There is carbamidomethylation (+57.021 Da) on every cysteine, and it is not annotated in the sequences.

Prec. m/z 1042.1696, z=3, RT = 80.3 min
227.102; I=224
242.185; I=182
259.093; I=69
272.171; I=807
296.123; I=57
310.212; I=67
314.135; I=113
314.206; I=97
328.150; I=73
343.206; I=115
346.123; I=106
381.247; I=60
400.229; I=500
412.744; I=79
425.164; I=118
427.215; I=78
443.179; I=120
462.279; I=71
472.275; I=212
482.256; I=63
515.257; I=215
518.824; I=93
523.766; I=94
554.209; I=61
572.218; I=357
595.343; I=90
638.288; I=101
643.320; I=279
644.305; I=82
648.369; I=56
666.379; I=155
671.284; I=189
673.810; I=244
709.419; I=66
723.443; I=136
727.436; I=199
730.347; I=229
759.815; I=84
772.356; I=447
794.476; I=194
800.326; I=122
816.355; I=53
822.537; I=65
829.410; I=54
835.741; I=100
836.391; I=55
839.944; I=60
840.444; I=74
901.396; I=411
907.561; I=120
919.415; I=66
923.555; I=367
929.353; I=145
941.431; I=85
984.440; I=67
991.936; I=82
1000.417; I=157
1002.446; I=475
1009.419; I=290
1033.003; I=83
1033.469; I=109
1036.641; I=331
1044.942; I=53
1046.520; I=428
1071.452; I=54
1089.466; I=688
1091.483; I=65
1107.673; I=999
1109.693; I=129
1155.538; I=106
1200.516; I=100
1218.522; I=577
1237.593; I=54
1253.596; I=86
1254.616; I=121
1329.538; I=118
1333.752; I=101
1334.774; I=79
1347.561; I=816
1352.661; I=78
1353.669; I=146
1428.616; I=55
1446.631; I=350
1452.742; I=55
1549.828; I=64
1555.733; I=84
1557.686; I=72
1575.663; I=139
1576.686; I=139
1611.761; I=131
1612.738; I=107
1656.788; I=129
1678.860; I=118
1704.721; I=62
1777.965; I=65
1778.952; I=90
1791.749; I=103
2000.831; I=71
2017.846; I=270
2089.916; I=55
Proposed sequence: SILKPSTPVLAPESEEVEESTEEQDGAPR
How sure: confident, 99%
Modified residues: none | Monoisotopic mass: 3123.5095 Da | Mass error: -7.2 ppm | Share of listed intensity explained: 68% | Measured neutral mass: 3123.487 Da | Residues the ladder does not order: S1-L3, K4-T7, P12-E13, P28-R29
Matched peaks:
PE internal	227.10
LK internal	242.19
EE internal	259.09
y2	272.17
PES-18 internal	296.12
PVL internal	310.21
PES internal	314.14
b3	314.21
y3	343.21
ESE internal	346.12
PVLA internal	381.25
y4	400.23
b8^2	412.74
PESE internal	443.18
b9^2	462.28
PSTPV internal	482.26
y5	515.26
b10^2	518.82
PESEE internal	572.22
PSTPVL internal	595.34
y6	643.32
PESEEV internal	671.28
b7-18	709.42
b7	727.44
y7	772.36
b16^2	839.94
b16^2 iso1	840.44
y8	901.40
b9	923.56
y9-18	984.44
y18-18^2	1000.42
y9	1002.45
y18^2	1009.42
b10	1036.64
y19^2	1044.94
y10-18	1071.45
y10	1089.47
b11	1107.67
y11-18	1200.52
y11	1218.52
y12-18	1329.54
b13	1333.75
y12	1347.56
y13-18	1428.62
y13	1446.63
b15	1549.83
y14	1575.66
y15	1704.72
b17	1777.97
y16	1791.75
y18-17	2000.83
y18	2017.85

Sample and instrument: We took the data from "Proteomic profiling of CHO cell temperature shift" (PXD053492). Sample from Cricetulus griseus. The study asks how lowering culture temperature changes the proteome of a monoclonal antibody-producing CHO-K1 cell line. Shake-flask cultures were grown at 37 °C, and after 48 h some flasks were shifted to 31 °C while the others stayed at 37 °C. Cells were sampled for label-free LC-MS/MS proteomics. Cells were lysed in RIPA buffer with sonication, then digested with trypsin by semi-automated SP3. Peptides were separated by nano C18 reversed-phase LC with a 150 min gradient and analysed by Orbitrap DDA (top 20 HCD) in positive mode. Recorded for this sample: strain: CHO-K1 (monoclonal antibody producing); material: cells; medium: SFM-II; treatment: temperature shift to 31 °C. Proteolytic enzyme: trypsin. Instrument and fragmentation method: Orbitrap Eclipse, HCD.